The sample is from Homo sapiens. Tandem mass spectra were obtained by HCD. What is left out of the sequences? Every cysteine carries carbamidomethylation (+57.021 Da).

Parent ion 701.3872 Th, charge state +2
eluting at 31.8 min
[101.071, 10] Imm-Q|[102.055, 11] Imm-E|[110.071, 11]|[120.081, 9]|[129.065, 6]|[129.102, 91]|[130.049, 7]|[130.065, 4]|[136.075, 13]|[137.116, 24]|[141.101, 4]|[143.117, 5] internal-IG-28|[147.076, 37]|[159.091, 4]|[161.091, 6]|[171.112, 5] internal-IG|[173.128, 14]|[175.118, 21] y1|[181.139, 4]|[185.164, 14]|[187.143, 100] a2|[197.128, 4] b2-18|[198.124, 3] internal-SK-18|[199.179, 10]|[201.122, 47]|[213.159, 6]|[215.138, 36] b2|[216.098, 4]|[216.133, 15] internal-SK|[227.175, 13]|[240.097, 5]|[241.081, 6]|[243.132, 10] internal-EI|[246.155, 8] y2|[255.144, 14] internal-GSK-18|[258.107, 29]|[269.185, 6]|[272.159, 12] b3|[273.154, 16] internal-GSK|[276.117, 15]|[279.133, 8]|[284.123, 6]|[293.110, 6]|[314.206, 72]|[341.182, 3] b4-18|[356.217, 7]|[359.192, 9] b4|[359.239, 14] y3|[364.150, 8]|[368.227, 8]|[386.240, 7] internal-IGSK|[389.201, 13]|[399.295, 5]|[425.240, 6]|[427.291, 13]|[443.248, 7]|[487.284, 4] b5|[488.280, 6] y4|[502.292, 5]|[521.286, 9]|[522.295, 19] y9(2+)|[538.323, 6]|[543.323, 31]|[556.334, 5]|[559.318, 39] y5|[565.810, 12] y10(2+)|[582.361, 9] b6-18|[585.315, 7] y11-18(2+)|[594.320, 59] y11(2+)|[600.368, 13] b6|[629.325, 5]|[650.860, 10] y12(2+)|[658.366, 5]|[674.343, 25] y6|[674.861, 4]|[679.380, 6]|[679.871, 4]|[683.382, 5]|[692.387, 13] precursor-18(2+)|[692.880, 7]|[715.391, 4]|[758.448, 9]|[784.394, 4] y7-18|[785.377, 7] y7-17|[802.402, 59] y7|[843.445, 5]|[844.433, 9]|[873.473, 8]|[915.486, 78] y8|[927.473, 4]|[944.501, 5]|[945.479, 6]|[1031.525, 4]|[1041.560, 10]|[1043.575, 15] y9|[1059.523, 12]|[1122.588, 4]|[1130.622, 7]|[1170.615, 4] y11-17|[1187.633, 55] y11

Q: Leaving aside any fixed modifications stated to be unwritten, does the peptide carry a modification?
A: Nope.

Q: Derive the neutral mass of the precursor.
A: 1400.760 Da, obtained as 2 × (m/z − 1.00728).

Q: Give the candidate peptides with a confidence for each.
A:
#1 TIGSKLQDAEIAR (prob. 99%)

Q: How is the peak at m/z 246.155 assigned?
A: The ion y2 accounts for m/z 246.155: the last 2 residues (AR), charge 1+.

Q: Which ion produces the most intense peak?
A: The ion at m/z 187.143 is a2, corresponding to the first 2 residues (TI), charge 1+, minus CO.

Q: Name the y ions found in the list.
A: y1, y2, y3, y4, y5, y6, y7, y8, y9, y10, y11 and y12.

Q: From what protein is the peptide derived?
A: Protein S100-A6 (S100A6, P06703), residues 43 to 55.